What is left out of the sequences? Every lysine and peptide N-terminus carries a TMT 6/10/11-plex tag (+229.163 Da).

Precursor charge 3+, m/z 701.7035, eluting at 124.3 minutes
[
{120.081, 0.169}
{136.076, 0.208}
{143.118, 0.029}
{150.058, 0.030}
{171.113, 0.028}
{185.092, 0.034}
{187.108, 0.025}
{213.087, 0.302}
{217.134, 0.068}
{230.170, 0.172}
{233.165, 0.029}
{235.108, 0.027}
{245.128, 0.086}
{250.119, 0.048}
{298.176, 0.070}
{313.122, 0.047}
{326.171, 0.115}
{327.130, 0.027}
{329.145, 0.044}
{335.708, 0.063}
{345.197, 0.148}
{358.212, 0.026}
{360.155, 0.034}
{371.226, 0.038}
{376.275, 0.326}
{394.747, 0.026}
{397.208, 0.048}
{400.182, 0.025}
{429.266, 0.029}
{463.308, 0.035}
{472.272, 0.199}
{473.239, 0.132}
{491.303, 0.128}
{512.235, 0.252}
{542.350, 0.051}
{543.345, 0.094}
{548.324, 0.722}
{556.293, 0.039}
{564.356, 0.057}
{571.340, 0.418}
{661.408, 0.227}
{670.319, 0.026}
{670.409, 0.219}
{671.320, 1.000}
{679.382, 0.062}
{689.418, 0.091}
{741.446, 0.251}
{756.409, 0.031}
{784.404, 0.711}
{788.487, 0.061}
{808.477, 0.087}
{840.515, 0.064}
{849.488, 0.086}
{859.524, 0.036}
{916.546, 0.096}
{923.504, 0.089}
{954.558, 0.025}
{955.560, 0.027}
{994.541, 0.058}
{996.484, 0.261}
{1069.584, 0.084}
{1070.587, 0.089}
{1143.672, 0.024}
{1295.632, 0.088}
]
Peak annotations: 376.275 y(1) | 491.303 y(2) | 548.324 y(3) | 661.408 y(4) | 808.477 y(5) | 923.504 y(6) | 994.541 y(7) | 345.197 b(1) | 556.293 b(3) | 671.320 b(4) | 784.404 b(5) | 996.484 b(7) | 1295.632 b(10) | 756.409 a(5) | 143.118 int. LG-CO | 171.113 int. LG | 185.092 int. PD-CO | 213.087 int. PD | 326.171 int. DIP | 327.130 int. PND | 397.208 int. PDIA | 512.235 int. PDIAD | 120.081 F immonium | 230.170 whole tag
Suggested sequence: DPNDIPDIADFLGDK - very strong, 99%
PTMs: only the fixed ones
Elemental formula: C88[13C]8H149N19[15N]2O31
Calculated mass: 2102.0937 Da
Mass error: -2.4 ppm
Explained intensity: 62%
Cleavages seen: 12 of 14
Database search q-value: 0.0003
Protein's organism: Drosophila melanogaster
Precursor neutral mass: 2102.089 Da

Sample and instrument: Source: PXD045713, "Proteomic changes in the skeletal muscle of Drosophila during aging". Species: Drosophila melanogaster. The sample: run type: fraction series; strain: w1118; material: thorax (skeletal muscle), male; mixed conditions: age 1 week and 8 weeks; fraction: 14. Enzymatic digestion was performed using trypsin. Note that the data were acquired on Orbitrap Fusion with HCD fragmentation.